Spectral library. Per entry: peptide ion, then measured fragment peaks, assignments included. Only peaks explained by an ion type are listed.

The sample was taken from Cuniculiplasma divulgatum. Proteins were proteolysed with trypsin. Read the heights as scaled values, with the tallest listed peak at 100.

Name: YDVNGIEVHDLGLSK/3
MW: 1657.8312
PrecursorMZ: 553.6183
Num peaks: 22
234.14 2 y2
251.10 4 a2
279.09 8 b2
404.25 1 y4
423.20 2 internal HDLG
499.26 1 y9^2+
517.33 2 y5
547.94 3 precursor-NH3^3+
548.28 4 precursor-NH3^3+ isotope
632.37 2 y6
632.83 1 y12-NH3^2+
682.36 2 y13-NH3^2+
704.36 1 b13-H2O^2+
739.88 1 y14-NH3^2+
769.42 7 y7
868.49 2 y8
997.53 8 y9
1167.64 2 y11
1281.68 10 y12
1380.74 14 y13
1495.77 11 y14
1658.84 100 precursor
Confidence in the match: 0.99